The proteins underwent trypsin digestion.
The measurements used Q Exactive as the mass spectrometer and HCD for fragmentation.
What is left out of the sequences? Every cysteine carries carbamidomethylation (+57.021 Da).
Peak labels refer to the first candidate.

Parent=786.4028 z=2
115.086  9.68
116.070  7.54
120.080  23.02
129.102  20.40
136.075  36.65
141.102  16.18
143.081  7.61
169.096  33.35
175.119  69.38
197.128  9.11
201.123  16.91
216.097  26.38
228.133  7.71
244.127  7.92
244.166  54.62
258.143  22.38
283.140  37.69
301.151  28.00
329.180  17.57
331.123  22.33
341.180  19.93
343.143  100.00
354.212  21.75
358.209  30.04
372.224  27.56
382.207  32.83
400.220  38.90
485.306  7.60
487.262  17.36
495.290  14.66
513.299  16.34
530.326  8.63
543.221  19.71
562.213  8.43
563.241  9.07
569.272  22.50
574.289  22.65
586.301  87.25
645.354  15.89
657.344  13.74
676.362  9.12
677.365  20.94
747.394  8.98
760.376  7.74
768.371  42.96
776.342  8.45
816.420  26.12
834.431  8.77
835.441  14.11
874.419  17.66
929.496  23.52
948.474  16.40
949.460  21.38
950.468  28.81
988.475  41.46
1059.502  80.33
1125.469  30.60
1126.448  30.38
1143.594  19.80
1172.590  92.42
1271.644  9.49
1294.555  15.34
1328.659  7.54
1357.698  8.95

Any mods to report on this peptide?
No modifications to list.

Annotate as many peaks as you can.
y1 +R 175.119; y4 +ELI 530.326; y5 +D 645.354; y6 +D 760.376; y7 +N 874.419; y8 +N 988.475; y9 +A 1059.502; y10 +L 1172.590; y11 +V 1271.644; y12 +G 1328.659; b2 +AA 143.081; b3 +T 244.127; b4 +G 301.151; b5 +V 400.220; b6 +L 513.299; b4-H2O 283.140; b5-H2O 382.207; b6-H2O 495.290; a2 115.086; a5 372.224; a6 485.306; internal TGV 258.143; internal ATGV 329.180

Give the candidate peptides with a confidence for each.
AATGVLANNDDELIR
How sure: 0.99
Alternatives: none
Probable second peptide in the scan: SQDVDVIEISPSQR/2 at m/z 786.90, with b2 216.097; b3 331.123; y4 487.262; y5 574.289; y7 816.420; y8 929.496; y10 1143.594